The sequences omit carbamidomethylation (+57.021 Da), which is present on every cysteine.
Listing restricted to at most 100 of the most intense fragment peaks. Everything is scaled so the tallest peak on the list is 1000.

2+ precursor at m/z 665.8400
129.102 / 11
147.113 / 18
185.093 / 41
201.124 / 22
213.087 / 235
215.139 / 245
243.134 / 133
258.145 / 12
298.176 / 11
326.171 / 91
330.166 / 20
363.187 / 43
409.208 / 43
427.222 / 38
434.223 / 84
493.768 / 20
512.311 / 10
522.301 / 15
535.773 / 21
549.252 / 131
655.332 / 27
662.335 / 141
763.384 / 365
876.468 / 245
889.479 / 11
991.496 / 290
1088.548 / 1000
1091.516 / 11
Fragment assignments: 147.11 is y1 +K | 363.19 is y3 +SE | 434.22 is y4 +A | 549.25 is y5 +D | 662.34 is y6 +I | 763.38 is y7 +T | 876.47 is y8 +I | 991.50 is y9 +D | 1088.55 is y10 +P | 243.13 is b2 +IE | 129.10 is y1-H2O | 258.15 is y2-H2O | 535.77 is y10-H2O^2 | 215.14 is a2 | 185.09 is PD-CO internal | 213.09 is PD internal | 326.17 is PDI internal | 330.17 is DIT internal | 427.22 is PDIT internal | 655.33 is PDITID internal
Proposed peptide: IEPDITIDASEK
P(correct): 99%
Molecular formula: C57H95N13O23
Calculated mass: 1329.6664 Da
Intensity explained: 96%
Bonds covered: 9 of 11
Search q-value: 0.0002
Source protein: Uncharacterized protein LOC113495375 (LOC113495375, A0A7E5VNW9)
Position in protein: 523-534
Organism: Trichoplusia ni
Stretches of unproven order: I1-E2, S10-E11

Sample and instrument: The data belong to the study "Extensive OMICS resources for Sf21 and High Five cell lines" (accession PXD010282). The study covers Spodoptera frugiperda and Trichoplusia ni. Proteolytic enzyme: trypsin. Fragment m/z values are singly charged equivalents where a charge could be assigned, and as recorded otherwise.